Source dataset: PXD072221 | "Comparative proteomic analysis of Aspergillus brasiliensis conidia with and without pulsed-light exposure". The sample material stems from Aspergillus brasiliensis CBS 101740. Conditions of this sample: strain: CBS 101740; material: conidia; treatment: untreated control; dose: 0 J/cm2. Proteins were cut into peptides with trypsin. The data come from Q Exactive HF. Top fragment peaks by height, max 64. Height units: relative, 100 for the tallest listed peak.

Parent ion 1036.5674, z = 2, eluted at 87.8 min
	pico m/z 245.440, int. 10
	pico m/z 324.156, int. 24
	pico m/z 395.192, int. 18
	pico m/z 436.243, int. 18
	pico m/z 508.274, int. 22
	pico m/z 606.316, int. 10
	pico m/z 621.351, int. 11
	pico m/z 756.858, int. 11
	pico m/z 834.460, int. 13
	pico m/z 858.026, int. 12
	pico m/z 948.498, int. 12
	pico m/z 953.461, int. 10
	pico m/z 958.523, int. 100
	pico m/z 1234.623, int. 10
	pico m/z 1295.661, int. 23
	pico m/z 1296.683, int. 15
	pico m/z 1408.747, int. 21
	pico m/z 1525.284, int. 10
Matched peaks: y4 (436.243), y8 (834.460), y9 +N (948.498), y12 +SFI (1295.661), y13 +L (1408.747), y18++ (958.523), int PPE (324.156), int PPEA (395.192), int PPEAI (508.274)
Suggested sequence: GVPPEAILSFINELGVTTSK
Conf.: very likely, 90%
Error: +0.1 ppm
Backbone bonds with an ion: 6 of 19
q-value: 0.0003
Species: Aspergillus brasiliensis
Stretches of unproven order: G1-V2, P3-I7, S9-I11, E13-V16, T17-K20